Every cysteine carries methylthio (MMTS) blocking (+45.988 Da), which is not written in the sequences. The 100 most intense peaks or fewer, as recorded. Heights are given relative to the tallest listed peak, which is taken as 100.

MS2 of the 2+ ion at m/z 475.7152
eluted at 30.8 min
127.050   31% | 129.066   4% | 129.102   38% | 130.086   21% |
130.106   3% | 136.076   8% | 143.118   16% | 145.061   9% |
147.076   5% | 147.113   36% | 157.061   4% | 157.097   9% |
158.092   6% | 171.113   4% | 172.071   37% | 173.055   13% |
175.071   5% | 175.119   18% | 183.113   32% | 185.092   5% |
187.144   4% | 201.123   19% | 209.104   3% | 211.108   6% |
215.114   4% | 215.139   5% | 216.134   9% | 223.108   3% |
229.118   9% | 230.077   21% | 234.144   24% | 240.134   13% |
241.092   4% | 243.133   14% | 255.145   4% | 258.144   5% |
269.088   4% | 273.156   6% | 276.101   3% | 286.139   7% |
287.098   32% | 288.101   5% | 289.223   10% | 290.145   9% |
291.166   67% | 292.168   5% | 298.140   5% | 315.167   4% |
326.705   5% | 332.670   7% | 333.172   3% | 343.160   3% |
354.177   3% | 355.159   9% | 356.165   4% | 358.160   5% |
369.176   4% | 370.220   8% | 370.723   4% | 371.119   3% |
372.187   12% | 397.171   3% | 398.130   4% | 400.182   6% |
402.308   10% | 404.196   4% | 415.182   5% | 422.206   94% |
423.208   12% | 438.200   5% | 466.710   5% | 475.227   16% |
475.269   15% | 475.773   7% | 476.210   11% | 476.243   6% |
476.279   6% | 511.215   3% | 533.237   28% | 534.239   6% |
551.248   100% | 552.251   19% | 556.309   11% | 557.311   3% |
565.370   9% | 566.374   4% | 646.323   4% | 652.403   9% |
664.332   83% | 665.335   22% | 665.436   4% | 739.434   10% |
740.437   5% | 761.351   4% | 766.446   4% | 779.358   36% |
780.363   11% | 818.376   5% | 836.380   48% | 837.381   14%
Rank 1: GGGDLEMGSK [99%]
PTMs: none; Elemental formula: C37H63N11O16S; Theoretical neutral mass: 949.4175 Da; Error: -1.7 ppm; Intensity explained: 72%; Bond coverage: 8 of 9; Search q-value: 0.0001; Precursor neutral mass: 949.416 Da; Order not fixed by the main ion series: none
Fragment matches:
127.05 internal GS-18
129.10 y1-18
130.09 y1-17
130.11 y1-18 iso1
145.06 internal GS
147.11 y1
172.07 b3
173.06 internal GD
201.12 internal DL-28
215.14 internal LE-28
216.13 y2-18
229.12 internal DL
230.08 internal GGD
234.14 y2
243.13 internal LE
269.09 b4-18
273.16 y3-18
276.10 internal MGS
286.14 internal GDL
287.10 b4
288.10 b4 iso1
291.17 y3
292.17 y3 iso1
332.67 y6^2
333.17 y6^2 iso1
343.16 internal GGDL
358.16 internal DLE
372.19 a5
400.18 b5
404.20 y4-18
415.18 internal GDLE
422.21 y4
423.21 y4 iso1
438.20 y9-18^2
466.71 precursor-18^2
511.22 b6-18
533.24 y5-18
534.24 y5-18 iso1
551.25 y5
552.25 y5 iso1
646.32 y6-18
664.33 y6
665.34 y6 iso1
761.35 y7-18
779.36 y7
780.36 y7 iso1
818.38 y8-18
836.38 y8
837.38 y8 iso1

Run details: This one is from Marchantia polymorpha. Proteolysis: trypsin. Run on Orbitrap Exploris 480, fragmented with HCD.